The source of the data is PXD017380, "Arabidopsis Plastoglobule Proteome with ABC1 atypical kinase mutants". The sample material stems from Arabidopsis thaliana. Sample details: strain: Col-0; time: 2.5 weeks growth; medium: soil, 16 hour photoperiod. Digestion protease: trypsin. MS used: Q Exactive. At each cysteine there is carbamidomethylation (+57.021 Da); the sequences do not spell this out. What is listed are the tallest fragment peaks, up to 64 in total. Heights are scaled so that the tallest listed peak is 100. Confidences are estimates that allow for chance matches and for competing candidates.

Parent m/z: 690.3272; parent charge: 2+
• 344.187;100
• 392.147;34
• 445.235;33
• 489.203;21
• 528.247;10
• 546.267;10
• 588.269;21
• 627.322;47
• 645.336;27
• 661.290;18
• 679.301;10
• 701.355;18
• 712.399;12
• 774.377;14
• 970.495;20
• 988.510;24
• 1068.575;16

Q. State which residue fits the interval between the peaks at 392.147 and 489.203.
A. Spacing 97.056 -> proline (P), residue mass 97.053.

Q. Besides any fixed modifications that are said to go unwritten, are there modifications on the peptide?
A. Yes, the peptide has oxidation on M8 and deamidation on N12.

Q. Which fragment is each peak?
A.
m/z 344.187: y3 +PLN(deam)
m/z 445.235: y4 +T
m/z 679.301: y6 +SM(ox)
m/z 988.510: y9 +PVL
m/z 392.147: b3 +DFE
m/z 489.203: b4 +P
m/z 588.269: b5 +V
m/z 701.355: b6 +L
m/z 661.290: y6-H2O
m/z 774.377: y7-H2O
m/z 970.495: y9-H2O
m/z 645.336: internal PVLSM(ox)T

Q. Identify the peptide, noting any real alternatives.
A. DFEPVLSM(ox)TPLN(deam) (prob. 98%)

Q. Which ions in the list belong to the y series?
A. y3, y4, y6 and y9.

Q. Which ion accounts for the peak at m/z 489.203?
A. Ion b4 is the peak at m/z 489.203: the first 4 residues (DFEP), charge 1+.

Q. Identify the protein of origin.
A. Photosystem II CP43 reaction center protein (psbC, P56778), residues 462 to 473.

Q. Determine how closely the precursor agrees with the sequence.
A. Since the calculated m/z is 690.3236, the error works out to +5.2 ppm.